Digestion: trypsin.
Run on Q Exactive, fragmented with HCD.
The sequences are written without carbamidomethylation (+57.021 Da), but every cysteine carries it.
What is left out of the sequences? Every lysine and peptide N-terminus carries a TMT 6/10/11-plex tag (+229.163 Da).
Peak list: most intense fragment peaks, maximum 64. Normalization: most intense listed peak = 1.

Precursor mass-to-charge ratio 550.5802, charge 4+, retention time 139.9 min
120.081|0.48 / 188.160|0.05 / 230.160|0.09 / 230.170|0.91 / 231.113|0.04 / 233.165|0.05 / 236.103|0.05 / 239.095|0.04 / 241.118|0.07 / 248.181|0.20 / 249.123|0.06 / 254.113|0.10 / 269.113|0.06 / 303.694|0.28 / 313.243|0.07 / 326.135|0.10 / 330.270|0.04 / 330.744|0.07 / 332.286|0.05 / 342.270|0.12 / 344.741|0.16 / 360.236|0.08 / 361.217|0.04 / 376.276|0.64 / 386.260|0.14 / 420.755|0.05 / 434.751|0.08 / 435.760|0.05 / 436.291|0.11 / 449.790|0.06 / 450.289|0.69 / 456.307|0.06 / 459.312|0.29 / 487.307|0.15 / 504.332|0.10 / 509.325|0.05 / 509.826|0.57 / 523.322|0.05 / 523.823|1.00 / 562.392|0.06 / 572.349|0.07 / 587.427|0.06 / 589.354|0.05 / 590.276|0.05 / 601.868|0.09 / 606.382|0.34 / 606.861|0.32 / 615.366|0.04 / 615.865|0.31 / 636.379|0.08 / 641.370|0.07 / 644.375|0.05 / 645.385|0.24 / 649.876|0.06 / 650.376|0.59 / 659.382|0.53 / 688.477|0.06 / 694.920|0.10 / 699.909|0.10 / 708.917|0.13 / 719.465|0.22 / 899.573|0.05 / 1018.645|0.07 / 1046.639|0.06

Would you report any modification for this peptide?
Yes - oxidation on M12.

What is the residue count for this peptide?
The peptide is 13 residues long.

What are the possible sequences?
KTPNFPSSVLFM[Oxidation]K
Posterior probability: 0.90
Other contenders: none

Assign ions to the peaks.
F immonium 120.08
whole tag 230.17
b2^2 344.74
y1 376.28
b4^2 450.29
y2-CH4SO 459.31
b5^2 523.82
b6^2 572.35
b1 587.43
y3-CH4SO 606.38
b7-H2O^2 606.86
b7^2 615.87
b8-H2O^2 650.38
b8^2 659.38
b2 688.48
b9-H2O^2 699.91
b9^2 708.92
y4-CH4SO 719.47
b4 899.57
a5 1018.65
b5 1046.64

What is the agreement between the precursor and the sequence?
Calculated m/z: 550.5758; error: +8.0 ppm.

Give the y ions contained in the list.
y1.

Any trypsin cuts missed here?
1, C-terminal to K1.

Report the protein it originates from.
Myoferlin (MYOF, Q9NZM1), residues 1348 to 1360.